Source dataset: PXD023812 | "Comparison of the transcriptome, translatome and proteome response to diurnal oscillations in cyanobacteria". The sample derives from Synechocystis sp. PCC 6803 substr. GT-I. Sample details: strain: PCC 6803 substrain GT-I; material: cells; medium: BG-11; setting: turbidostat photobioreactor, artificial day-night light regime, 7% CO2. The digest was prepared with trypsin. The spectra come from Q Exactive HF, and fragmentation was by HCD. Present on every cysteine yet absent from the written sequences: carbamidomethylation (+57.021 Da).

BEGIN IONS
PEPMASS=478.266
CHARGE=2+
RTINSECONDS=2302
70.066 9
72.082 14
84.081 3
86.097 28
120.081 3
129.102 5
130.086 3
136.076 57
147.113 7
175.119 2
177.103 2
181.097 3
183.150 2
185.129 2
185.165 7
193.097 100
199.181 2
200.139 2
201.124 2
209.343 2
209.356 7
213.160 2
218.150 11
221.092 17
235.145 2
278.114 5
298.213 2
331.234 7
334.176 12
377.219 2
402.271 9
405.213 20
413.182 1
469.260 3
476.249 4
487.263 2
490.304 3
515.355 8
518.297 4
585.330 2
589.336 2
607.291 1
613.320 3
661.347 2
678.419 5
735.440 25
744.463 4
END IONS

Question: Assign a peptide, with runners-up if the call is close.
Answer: GYGYLAIAK
Estimated confidence: 99%

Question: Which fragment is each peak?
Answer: 147.113 -> y1, 218.150 -> y2, 331.234 -> y3, 402.271 -> y4, 515.355 -> y5, 678.419 -> y6, 735.440 -> y7, 221.092 -> b2, 278.114 -> b3, 129.102 -> y1-H2O, 130.086 -> y1-NH3, 200.139 -> y2-H2O, 201.124 -> y2-NH3, 607.291 -> b6-H2O, 193.097 -> a2, 469.260 -> prec-H2O^2, 185.129 -> LA internal, 298.213 -> LAI internal, 334.176 -> GYL internal, 405.213 -> GYLA internal, 84.081 -> K-NH3 immonium, 86.097 -> L/I immonium, 136.076 -> Y immonium

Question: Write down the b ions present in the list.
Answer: b2 and b3.

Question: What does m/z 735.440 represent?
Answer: What appears at m/z 735.440 is y7, namely the last 7 residues (GYLAIAK), charge 1+.